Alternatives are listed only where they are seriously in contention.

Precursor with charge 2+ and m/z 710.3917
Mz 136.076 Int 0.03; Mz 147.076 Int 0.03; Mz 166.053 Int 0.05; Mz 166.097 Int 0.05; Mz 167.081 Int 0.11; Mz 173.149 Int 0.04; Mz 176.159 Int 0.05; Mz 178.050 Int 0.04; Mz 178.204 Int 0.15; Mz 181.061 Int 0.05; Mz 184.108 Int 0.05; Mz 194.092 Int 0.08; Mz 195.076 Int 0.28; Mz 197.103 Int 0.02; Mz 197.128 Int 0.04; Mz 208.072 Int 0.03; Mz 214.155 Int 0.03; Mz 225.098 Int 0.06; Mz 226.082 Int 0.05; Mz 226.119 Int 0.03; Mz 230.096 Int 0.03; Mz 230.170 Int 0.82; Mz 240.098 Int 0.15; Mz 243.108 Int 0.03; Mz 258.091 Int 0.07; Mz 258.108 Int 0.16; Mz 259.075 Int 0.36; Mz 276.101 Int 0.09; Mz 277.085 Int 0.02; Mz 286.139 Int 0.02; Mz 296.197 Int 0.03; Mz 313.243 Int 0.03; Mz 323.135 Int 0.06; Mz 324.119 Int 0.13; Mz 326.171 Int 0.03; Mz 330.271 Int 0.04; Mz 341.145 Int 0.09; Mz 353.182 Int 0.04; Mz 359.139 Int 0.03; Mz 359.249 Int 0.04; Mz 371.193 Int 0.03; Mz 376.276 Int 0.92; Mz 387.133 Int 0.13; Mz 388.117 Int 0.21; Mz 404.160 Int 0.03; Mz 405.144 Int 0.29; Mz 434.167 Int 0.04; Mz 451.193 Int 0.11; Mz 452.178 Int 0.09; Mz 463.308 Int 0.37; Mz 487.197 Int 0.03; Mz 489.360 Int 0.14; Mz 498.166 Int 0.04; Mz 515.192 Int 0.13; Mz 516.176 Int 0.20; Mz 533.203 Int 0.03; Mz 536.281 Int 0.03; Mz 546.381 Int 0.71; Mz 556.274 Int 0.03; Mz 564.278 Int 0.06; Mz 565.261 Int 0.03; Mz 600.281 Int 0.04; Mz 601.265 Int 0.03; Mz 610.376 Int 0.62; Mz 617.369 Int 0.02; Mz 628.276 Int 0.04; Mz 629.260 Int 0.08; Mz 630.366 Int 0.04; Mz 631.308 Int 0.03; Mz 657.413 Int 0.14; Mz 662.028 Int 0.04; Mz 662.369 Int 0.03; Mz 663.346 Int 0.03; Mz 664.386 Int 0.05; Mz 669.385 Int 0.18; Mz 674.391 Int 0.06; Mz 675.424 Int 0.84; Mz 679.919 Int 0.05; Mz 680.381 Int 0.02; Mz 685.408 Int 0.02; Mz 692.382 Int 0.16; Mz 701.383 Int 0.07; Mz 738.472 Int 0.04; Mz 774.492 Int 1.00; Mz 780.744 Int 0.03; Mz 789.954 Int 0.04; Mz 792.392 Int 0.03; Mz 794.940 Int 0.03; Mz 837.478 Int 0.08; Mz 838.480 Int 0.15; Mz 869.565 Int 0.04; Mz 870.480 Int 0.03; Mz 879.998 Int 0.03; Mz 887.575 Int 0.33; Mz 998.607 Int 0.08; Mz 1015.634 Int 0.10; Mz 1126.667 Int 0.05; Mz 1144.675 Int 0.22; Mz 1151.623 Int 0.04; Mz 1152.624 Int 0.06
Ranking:
1. QM(ox)EQIVEGIK(tmt) - 0.99
Mods: oxidation on M2 and a TMT 6/10/11-plex tag on K10
Theoretical neutral mass: 1418.7642 Da
Mass error: +3.3 ppm
Explained intensity: 63%
Cleavages seen: 8 of 9
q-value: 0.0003
Species: Mus musculus
Order not shown by the fragments: Q1-M2
Peak labels:
m/z 376.276: y1 +K(tmt)
m/z 489.360: y2 +I
m/z 546.381: y3 +G
m/z 675.424: y4 +E
m/z 774.492: y5 +V
m/z 887.575: y6 +I
m/z 1015.634: y7 +Q
m/z 1144.675: y8 +E
m/z 276.101: b2 +QM(ox)
m/z 405.144: b3 +E
m/z 533.203: b4 +Q
m/z 359.249: y1-NH3
m/z 657.413: y4-H2O
m/z 869.565: y6-H2O
m/z 998.607: y7-NH3
m/z 1126.667: y8-H2O
m/z 258.091: b2-H2O
m/z 259.075: b2-NH3
m/z 341.145: b3-CH4SO
m/z 387.133: b3-H2O
m/z 388.117: b3-NH3
m/z 515.192: b4-H2O
m/z 516.176: b4-NH3
m/z 628.276: b5-H2O
m/z 629.260: b5-NH3
m/z 701.383: p-H2O²⁺
m/z 240.098: EQ-H2O internal
m/z 258.108: EQ internal
m/z 277.085: M(ox)E internal
m/z 286.139: VEG internal
m/z 353.182: EQI-H2O internal
m/z 371.193: EQI internal
m/z 230.170: tag ion

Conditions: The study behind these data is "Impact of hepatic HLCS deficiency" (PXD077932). Biological source: Mus musculus. The sample: run type: fraction series; material: liver; genotype: Hlcs floxed; time: 24 h fasted; tmt mix: eGFP-injected control and iCre-injected Hlcs liver knockout; fraction: 11. The enzyme used for digestion was trypsin. Spectra from Orbitrap Fusion Lumos, fragmentation method HCD.